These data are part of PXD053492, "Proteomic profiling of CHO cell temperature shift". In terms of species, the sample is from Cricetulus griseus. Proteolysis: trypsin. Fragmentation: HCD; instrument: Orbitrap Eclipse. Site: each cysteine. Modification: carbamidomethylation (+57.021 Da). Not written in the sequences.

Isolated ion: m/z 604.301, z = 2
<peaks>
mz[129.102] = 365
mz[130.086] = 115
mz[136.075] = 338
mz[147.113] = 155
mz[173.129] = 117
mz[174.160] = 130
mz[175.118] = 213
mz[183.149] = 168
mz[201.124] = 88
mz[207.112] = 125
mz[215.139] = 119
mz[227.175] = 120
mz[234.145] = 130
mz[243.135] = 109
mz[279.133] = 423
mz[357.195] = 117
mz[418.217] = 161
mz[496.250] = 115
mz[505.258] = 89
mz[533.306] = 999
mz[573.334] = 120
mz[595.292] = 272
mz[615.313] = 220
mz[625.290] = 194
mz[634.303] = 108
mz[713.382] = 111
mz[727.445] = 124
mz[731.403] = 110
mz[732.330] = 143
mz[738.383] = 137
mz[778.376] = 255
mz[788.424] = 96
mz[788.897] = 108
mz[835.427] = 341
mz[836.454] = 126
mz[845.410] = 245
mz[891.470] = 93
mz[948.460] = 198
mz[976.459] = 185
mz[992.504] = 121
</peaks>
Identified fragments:
y1+	147.11
y2+	234.15
y5+	615.31
y6+	778.38
y8+	992.50
y1-H2O+	129.10
y1-NH3+	130.09
precursor-H2O++	595.29
immonium Y	136.08
Peptide call: QSTLYSFFSK (confident, 99%)
Mods: none; Chemical formula: C57H82N12O17; Monoisotopic mass: 1206.5921 Da; Backbone bonds with an ion: 5 of 9; Protein match: DNA mismatch repair protein (Msh6, A0A9J7JJD7); Protein positions: 4-13; Protein's organism: Cricetulus griseus; Neutral mass: 1206.587 Da; Stretches of unproven order: Q1-S2, T3-L4, S6-F8